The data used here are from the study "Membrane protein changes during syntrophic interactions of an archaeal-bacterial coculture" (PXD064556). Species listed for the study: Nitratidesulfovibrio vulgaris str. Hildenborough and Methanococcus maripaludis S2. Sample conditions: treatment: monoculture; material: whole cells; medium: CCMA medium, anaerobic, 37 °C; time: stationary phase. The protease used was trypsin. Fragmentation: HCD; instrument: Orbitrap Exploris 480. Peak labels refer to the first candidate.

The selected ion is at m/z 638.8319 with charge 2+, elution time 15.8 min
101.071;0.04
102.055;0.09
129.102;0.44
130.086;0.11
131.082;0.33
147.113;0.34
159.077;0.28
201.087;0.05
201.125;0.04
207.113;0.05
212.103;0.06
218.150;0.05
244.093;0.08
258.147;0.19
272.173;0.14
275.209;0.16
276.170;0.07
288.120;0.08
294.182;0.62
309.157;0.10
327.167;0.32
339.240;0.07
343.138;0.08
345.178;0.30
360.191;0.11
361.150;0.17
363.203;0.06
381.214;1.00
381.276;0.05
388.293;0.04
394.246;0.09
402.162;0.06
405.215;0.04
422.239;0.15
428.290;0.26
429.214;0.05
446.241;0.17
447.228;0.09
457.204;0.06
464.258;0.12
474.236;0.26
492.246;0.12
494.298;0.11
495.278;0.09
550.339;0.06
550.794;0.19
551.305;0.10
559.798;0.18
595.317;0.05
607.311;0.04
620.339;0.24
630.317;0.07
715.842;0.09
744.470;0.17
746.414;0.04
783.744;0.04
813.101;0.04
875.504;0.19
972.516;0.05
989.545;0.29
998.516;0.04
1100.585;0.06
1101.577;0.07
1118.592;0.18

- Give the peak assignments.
  147.113: y1, 275.209: y2, 388.293: y3, 744.470: y6, 875.504: y7, 989.545: y8, 495.278: y8^2, 1118.592: y9, 559.798: y9^2, 595.317: y10^2, 159.077: b2, 288.120: b3, 402.162: b4, 129.102: y1-18, 130.086: y1-17, 972.516: y8-17, 1100.585: y9-18, 550.794: y9-18^2, 131.082: a2, 630.317: precursor-17^2, 102.055: imm E

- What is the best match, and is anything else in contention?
  SAENMNELIKK
Est. probability: 0.99

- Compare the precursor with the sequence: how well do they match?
  m/z calculated: 638.8319. Resulting error: 0.0 ppm.

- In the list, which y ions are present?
  y1, y2, y3, y6, y7, y8, y9 and y10.

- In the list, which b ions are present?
  b2, b3 and b4.

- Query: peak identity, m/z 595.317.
  The signal at m/z 595.317 corresponds to y10^2, namely the last 10 residues (AENMNELIKK), charge 2+.